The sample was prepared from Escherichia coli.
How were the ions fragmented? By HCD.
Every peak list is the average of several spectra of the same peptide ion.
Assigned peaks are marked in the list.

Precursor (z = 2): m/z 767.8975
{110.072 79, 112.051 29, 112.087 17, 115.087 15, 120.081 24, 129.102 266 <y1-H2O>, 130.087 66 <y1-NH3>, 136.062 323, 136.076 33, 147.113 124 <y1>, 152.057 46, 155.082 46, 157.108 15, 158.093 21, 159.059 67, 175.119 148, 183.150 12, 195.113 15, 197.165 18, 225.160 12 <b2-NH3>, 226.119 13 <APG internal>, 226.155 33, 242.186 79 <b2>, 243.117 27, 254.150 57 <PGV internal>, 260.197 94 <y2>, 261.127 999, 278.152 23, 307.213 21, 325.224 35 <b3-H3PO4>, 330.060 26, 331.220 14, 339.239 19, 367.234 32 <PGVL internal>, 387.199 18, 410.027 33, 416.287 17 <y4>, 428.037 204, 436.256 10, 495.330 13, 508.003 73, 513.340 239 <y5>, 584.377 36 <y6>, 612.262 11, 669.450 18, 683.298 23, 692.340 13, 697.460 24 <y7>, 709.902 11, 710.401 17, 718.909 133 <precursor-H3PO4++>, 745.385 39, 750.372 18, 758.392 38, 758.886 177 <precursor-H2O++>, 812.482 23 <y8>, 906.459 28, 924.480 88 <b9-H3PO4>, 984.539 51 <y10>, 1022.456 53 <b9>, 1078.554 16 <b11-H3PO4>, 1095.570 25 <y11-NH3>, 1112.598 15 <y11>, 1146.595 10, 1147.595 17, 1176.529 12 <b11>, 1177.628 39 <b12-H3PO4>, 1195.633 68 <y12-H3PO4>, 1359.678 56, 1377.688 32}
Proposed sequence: KIT[+79.9663]QGDDLAPGVLK - very strong, 99%
Modifications: phosphorylation on T3; Cleavages seen: 11 of 13; From protein: DNA-directed RNA polymerase subunit beta (rpoB, P0A8V2); Position in protein: 1035-1048; Order not fixed by the main ion series: K1-I2, G5-D6